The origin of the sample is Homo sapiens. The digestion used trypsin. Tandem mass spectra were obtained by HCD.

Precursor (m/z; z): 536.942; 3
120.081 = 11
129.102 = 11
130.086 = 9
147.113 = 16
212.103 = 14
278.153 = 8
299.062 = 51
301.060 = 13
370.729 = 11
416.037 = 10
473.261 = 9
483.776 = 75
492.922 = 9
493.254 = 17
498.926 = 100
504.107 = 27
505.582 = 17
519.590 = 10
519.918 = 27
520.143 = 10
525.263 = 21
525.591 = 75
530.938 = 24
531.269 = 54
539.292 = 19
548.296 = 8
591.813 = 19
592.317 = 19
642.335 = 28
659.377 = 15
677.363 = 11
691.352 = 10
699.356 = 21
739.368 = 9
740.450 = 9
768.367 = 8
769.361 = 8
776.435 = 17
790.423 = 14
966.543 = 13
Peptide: NPNTSEPQ[Deamidated]HLLVMK
Est. probability: 99%
Modified residues: deamidation on Q8
Theoretical neutral mass: 1607.7977 Da
Source protein: Sodium/potassium-transporting ATPase subunit alpha-1 (ATP1A1, P05023)
Residues: 495-508
Protein's organism: Homo sapiens
Order not shown by the fragments: P7-Q8, H9-V12
Peak assignments:
120.081 = 11 (n/a)
129.102 = 11 (y1-H2O)
130.086 = 9 (y1-NH3)
147.113 = 16 (y1)
212.103 = 14 (b2)
278.153 = 8 (y2)
299.062 = 51 (n/a)
301.060 = 13 (n/a)
370.729 = 11 (y6++)
416.037 = 10 (n/a)
473.261 = 9 (n/a)
483.776 = 75 (y8++)
492.922 = 9 (n/a)
493.254 = 17 (n/a)
498.926 = 100 (y13+++)
504.107 = 27 (n/a)
505.582 = 17 (n/a)
519.590 = 10 (n/a)
519.918 = 27 (n/a)
520.143 = 10 (n/a)
525.263 = 21 (n/a)
525.591 = 75 (n/a)
530.938 = 24 (prec-H2O+++)
531.269 = 54 (prec-NH3+++)
539.292 = 19 (y9-H2O++)
548.296 = 8 (y9++)
591.813 = 19 (y10++)
592.317 = 19 (y10++ 13C)
642.335 = 28 (y11++)
659.377 = 15 (n/a)
677.363 = 11 (n/a)
691.352 = 10 (n/a)
699.356 = 21 (y12++)
739.368 = 9 (y13-NH3++)
740.450 = 9 (y6)
768.367 = 8 (n/a)
769.361 = 8 (n/a)
776.435 = 17 (n/a)
790.423 = 14 (n/a)
966.543 = 13 (y8)